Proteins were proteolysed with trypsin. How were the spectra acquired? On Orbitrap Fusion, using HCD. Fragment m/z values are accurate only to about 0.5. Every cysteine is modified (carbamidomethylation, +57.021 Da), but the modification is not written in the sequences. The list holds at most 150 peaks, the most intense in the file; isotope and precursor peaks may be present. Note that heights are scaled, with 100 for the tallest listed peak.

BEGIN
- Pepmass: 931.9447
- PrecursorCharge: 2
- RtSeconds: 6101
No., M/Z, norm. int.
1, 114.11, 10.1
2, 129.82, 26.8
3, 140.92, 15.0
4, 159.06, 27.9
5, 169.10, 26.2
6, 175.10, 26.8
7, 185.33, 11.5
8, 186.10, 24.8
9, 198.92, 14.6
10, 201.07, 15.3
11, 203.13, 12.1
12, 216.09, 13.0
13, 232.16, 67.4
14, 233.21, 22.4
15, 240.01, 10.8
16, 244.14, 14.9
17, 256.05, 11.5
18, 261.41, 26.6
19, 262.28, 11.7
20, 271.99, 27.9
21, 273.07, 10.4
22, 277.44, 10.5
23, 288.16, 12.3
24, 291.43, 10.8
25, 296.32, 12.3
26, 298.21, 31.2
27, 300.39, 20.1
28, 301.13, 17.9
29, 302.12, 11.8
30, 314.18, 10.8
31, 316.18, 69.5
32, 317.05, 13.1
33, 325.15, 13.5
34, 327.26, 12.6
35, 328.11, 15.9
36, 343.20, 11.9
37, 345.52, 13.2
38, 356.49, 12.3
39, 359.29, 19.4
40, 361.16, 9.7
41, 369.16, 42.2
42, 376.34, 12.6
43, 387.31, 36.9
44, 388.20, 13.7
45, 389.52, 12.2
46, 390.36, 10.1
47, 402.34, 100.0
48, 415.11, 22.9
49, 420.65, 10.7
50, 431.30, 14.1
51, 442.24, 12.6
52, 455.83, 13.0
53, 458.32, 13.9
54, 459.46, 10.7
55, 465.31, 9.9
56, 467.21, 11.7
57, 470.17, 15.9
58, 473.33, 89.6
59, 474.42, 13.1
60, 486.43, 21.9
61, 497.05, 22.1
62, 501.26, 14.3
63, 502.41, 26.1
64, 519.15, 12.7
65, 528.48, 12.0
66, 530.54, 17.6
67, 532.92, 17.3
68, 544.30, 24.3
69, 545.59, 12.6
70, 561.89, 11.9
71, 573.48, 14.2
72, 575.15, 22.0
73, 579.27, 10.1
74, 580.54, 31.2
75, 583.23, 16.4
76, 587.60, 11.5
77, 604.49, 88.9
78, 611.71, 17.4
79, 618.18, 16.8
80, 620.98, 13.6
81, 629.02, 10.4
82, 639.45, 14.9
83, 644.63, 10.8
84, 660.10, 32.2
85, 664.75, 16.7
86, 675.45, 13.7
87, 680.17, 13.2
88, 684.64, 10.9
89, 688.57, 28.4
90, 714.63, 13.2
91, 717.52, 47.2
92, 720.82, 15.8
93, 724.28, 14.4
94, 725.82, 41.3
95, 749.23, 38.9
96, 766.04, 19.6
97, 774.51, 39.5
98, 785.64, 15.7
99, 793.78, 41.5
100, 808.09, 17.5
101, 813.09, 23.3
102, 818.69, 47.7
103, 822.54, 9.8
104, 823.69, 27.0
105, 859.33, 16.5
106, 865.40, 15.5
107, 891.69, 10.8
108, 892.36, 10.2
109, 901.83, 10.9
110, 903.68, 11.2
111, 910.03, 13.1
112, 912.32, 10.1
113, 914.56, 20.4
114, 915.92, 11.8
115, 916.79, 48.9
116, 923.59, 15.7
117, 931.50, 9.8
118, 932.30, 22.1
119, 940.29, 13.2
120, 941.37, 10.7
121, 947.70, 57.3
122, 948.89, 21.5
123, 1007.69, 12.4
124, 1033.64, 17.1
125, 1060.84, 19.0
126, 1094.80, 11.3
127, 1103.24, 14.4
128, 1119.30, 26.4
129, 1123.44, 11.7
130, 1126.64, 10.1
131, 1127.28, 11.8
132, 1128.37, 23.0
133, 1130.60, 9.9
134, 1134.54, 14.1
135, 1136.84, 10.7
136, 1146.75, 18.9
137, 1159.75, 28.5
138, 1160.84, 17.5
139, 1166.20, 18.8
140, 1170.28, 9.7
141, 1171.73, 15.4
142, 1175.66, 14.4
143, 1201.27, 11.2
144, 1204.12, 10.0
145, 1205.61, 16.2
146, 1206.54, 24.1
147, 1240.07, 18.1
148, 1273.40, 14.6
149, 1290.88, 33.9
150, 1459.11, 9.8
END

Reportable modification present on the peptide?
Negative.

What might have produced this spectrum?
SDLADADDLETLMAGIGR, 99%

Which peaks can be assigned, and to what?
402.34 y4; 473.33 y5; 604.49 y6; 316.18 b3; 232.16 y2; 947.70 y9; 818.69 y8; 717.52 y7; 369.16 b4-H2O; 774.51 y15^2; 387.31 b4; 1290.88 y12; 298.21 b3-H2O; 688.57 b7; 175.10 y1 or a2; 502.41 b5; 948.89 y9 13C; 359.29 a4; 1060.84 y10; 1175.66 y11; 573.48 b6; 388.20 b4 13C; 345.52 y3; 474.42 y5 13C; 288.16 a3; 203.13 b2

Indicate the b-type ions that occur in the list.
b2, b3, b4, b5, b6 and b7.

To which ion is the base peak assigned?
m/z 402.34, ion y4, the last 4 residues (GIGR), charge 1+.

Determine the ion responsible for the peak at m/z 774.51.
m/z: 774.51 | Ion: y15^2 | Description: the last 15 residues (ADADDLETLMAGIGR), charge 2+